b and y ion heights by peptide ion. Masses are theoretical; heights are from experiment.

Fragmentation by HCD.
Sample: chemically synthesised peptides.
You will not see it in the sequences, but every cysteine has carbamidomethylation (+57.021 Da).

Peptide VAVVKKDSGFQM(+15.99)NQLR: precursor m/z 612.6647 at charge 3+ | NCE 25
	171.113 <86> = b2
	175.119 <22> = y1
	270.181 <49> = b3
	288.203 <12> = y2
	339.174 <7> = y5++
	369.250 <13> = b4
	370.737 <6> = b7++
	403.203 <21> = y6++
	416.262 <10> = y3
	442.764 <2> = b9++
	476.737 <11> = y7++
	505.248 <4> = y8++
	516.298 <4> = b10++
	530.305 <35> = y4
	548.764 <15> = y9++
	580.327 <38> = b11++
	653.845 <8> = b12++
	670.325 <35> = y11++
	677.340 <43> = y5
	710.866 <4> = b13++
	734.372 <67> = y12++
	740.466 <10> = b7
	774.896 <8> = b14++
	783.906 <100> = y13++
	805.398 <27> = y6
	831.438 <6> = b15++
	833.441 <99> = y14++
	868.959 <33> = y15++
	884.520 <3> = b9
	952.467 <3> = y7
	1009.488 <5> = y8
	1031.588 <7> = b10
	1096.520 <5> = y9
	1211.547 <6> = y10

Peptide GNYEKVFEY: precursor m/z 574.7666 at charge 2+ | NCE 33
	172.072 <39> = b2
	182.081 <100> = y1
	311.124 <5> = y2
	335.135 <14> = b3
	458.192 <5> = y3
	464.178 <11> = b4
	489.234 <1> = y7++
	592.273 <4> = b5
	685.356 <14> = y5
	691.341 <20> = b6
	814.398 <13> = y6
	838.409 <10> = b7
	967.452 <5> = b8
	977.461 <7> = y7

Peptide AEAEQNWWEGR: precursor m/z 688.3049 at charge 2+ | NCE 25
	175.119 <6> = y1
	201.087 <100> = b2
	232.140 <59> = y2
	272.124 <40> = b3
	361.183 <56> = y3
	367.174 <1> = y5++
	401.167 <24> = b4
	424.196 <1> = y6++
	488.225 <13> = y7++
	529.225 <11> = b5
	547.262 <98> = y4
	552.747 <5> = y8++
	588.265 <30> = y9++
	643.268 <10> = b6
	652.786 <5> = y10++
	733.342 <51> = y5
	829.348 <14> = b7
	847.385 <72> = y6
	975.443 <60> = y7
	1015.427 <5> = b8
	1104.486 <31> = y8
	1144.469 <4> = b9
	1175.523 <49> = y9
	1201.491 <1> = b10
	1304.565 <1> = y10

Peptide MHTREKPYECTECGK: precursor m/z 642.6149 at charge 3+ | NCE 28
	204.134 <23> = y2
	269.107 <66> = b2
	364.165 <36> = y3
	392.200 <47> = b6++
	440.727 <20> = b7++
	522.258 <40> = b8++
	572.226 <100> = y9++
	586.779 <38> = b9++
	594.255 <13> = y5
	636.273 <16> = y10++
	666.795 <17> = b10++
	754.286 <51> = y6
	781.840 <38> = b12++
	783.393 <72> = b6
	829.369 <71> = y13++
	861.855 <24> = b13++
	883.328 <62> = y7
	890.366 <29> = b14++
	897.898 <36> = y14++
	1046.392 <24> = y8
	1143.445 <29> = y9

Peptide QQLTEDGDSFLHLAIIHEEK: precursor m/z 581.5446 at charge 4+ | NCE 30
	147.113 <25> = y1
	203.103 <33> = y3++
	257.124 <29> = b2
	271.632 <10> = y4++
	276.155 <16> = y2
	328.174 <4> = y5++
	363.873 <4> = y9+++
	370.208 <14> = b3
	405.198 <12> = y3
	450.591 <3> = y11+++
	471.256 <10> = b4
	476.777 <5> = y8++
	479.601 <22> = y12+++
	517.944 <5> = y13+++
	536.951 <4> = y14+++
	542.257 <46> = y4
	545.306 <50> = y9++
	575.293 <35> = y15+++
	600.299 <11> = b5
	601.848 <35> = y10++
	651.990 <5> = y17+++
	655.341 <31> = y5
	675.382 <24> = y11++
	718.898 <49> = y12++
	726.355 <3> = b19+++
	768.425 <19> = y6
	776.412 <40> = y13++
	804.923 <55> = y14++
	839.462 <37> = y7
	862.436 <100> = y15++
	926.957 <23> = y16++
	952.546 <29> = y8
	977.481 <7> = y17++
	1089.605 <14> = y9

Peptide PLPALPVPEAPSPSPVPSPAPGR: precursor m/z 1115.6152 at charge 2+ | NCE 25
	175.119 <1> = y1
	211.144 <10> = b2
	232.140 <1> = y2
	308.197 <4> = b3
	329.193 <6> = y3
	379.234 <49> = b4
	400.230 <1> = y4
	492.318 <100> = b5
	497.283 <4> = y5
	531.291 <1> = y11++
	584.315 <1> = y6
	589.371 <6> = b6
	623.333 <1> = y13++
	658.852 <1> = y14++
	681.368 <11> = y7
	688.439 <30> = b7
	771.899 <13> = y16++
	780.436 <1> = y8
	785.492 <1> = b8
	821.433 <1> = y17++
	869.960 <18> = y18++
	877.489 <2> = y9
	914.535 <2> = b9
	926.502 <5> = y19++
	964.521 <1> = y10
	985.572 <4> = b10
	1010.547 <49> = y21++
	1061.574 <2> = y11
	1067.089 <2> = y22++
	1082.625 <1> = b11
	1148.606 <1> = y12
	1169.656 <1> = b12
	1245.659 <9> = y13
	1316.696 <3> = y14
	1353.741 <1> = b14
	1445.738 <1> = y15
	1542.791 <22> = y16
	1549.862 <2> = b16
	1641.859 <1> = y17
	1733.947 <1> = b18
	1738.912 <18> = y18
	1851.996 <1> = y19

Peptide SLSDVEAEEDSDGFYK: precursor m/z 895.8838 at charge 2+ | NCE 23
	201.123 <22> = b2
	310.176 <23> = y2
	403.182 <38> = b4
	502.251 <31> = b5
	716.325 <15> = y6
	795.826 <13> = y14++
	831.352 <23> = y7
	960.395 <45> = y8
	960.416 <45> = b9
	1089.437 <69> = y9
	1160.474 <66> = y10
	1289.517 <100> = y11
	1590.644 <28> = y14